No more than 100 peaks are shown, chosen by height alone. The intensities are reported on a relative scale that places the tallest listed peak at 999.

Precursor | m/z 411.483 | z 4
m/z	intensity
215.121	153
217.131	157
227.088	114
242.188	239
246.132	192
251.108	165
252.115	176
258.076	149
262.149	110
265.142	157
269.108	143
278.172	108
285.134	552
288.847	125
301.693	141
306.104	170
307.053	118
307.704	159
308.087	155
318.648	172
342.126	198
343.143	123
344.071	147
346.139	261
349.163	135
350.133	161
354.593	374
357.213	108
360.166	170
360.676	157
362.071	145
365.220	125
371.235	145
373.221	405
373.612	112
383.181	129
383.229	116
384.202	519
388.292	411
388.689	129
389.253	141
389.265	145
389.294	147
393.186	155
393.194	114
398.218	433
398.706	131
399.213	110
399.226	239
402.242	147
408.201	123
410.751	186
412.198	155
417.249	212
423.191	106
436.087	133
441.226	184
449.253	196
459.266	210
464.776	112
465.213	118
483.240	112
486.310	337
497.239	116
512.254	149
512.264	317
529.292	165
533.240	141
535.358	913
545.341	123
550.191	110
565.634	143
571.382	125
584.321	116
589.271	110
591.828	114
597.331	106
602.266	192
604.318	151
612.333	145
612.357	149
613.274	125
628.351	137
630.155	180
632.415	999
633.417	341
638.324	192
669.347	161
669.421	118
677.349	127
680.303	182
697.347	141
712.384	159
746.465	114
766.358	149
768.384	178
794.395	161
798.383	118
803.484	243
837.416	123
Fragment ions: 388.292 is y(3), 535.358 is y(4), 632.415 is y(5), 746.465 is y(6), 803.484 is y(7), 402.242 is y(7)^2+, 712.384 is b(6), 242.188 is y(2)-H2O, 365.220 is y(6)-NH3^2+, 497.239 is b(9)-H2O^2+, 633.417 is y(5) isotope
Interpretation: TVFHINQGNPFKLK, 0.90
Modifications: none | Explained intensity: 20% | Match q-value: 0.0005 | Residues whose order the peaks leave open: T1-N6, K12-K14

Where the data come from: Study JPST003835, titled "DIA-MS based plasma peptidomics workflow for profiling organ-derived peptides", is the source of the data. This sample is of Mus musculus origin. Recorded for this sample: material: kidney; extract: endogenous peptide extract. No enzymatic digestion preceded the measurement of these peptides. Mass spectrometer: timsTOF HT.